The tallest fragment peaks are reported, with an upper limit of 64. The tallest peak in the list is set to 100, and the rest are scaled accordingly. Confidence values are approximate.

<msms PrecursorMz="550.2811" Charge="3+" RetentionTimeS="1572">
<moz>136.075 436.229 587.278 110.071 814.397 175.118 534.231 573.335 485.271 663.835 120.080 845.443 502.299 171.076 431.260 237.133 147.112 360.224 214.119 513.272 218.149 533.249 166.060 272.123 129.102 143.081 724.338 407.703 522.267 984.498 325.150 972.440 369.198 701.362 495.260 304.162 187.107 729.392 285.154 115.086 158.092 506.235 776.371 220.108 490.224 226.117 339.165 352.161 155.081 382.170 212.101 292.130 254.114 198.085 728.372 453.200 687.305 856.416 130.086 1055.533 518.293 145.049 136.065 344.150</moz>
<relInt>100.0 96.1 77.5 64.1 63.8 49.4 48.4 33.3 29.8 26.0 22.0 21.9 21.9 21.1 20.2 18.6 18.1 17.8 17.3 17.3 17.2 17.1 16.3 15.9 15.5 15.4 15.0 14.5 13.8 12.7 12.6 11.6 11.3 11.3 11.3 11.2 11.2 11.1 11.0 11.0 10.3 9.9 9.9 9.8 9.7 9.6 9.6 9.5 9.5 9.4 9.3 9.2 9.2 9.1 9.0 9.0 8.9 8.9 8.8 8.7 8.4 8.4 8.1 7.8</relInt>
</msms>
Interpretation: AGYPTGTGVGSQAAAAAAK (prob. 99%)
Modified residues: none; Molecular formula: C70H113N21O25; Error: -0.1 ppm; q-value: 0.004; Stretches of unproven order: A1-Y3, P4-T5, G6-V9, G10-Q12
Peak identities:
- y1, 147.112
- y2, 218.149
- y4, 360.224
- y5, 431.260
- y6, 502.299
- y7, 573.335
- y10, 845.443
- b3, 292.130
- b5, 490.224
- y1-H2O, 129.102
- y1-NH3, 130.086
- y6-NH3, 485.271
- y12-NH3, 984.498
- b8-H2O, 687.305
- internal GVG, 214.119
- internal AAAA, 285.154
- immonium Y, 136.075

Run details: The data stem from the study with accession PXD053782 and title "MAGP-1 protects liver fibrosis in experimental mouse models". Derived from Mus musculus. Proteolysis: trypsin. Peptides were fragmented with HCD and the spectra were recorded on LTQ Orbitrap Elite.